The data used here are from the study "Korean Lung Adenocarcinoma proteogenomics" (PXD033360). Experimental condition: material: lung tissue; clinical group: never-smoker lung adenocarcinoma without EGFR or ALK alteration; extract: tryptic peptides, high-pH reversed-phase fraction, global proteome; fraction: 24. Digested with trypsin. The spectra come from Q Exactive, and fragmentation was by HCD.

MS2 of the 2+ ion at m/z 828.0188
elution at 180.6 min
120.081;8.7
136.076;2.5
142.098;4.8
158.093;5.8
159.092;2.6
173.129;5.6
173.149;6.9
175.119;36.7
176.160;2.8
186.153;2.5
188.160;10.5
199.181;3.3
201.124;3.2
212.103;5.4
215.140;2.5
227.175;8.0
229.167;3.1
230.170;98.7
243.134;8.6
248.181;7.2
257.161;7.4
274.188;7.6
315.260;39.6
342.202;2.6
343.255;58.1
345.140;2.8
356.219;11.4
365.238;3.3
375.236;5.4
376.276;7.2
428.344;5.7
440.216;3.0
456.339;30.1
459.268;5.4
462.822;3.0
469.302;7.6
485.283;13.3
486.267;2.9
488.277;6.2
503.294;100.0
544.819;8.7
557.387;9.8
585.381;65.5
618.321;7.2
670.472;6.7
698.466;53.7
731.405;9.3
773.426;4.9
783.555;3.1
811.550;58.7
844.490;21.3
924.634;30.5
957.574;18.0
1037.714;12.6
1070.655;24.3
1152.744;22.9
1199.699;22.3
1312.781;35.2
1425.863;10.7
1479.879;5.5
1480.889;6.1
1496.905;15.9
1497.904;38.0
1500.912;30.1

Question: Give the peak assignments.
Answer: 158.093 (y1-NH3), 173.129 (internal TV-CO), 175.119 (y1), 199.181 (internal LI-CO), 201.124 (internal TV), 215.140 (internal LE-CO), 227.175 (internal LI), 230.170 (tag ion), 243.134 (internal LE), 257.161 (y2-NH3), 274.188 (y2), 315.260 (a1), 342.202 (internal LLD), 343.255 (b1), 345.140 (internal DQT), 356.219 (internal LEL), 375.236 (y3), 428.344 (a2), 456.339 (b2), 469.302 (internal LELI), 485.283 (y4-H2O), 486.267 (y4-NH3), 503.294 (y4), 557.387 (a3), 585.381 (b3), 618.321 (y5), 670.472 (a4), 698.466 (b4), 731.405 (y6), 783.555 (a5), 811.550 (b5), 844.490 (y7), 924.634 (b6), 957.574 (y8), 1037.714 (b7), 1070.655 (y9), 1152.744 (b8), 1199.699 (y10), 1312.781 (y11)

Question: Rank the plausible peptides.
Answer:
1. (tmt)-LLELILLDQTVR [0.99]

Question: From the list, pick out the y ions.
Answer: y1, y2, y3, y4, y5, y6, y7, y8, y9, y10 and y11.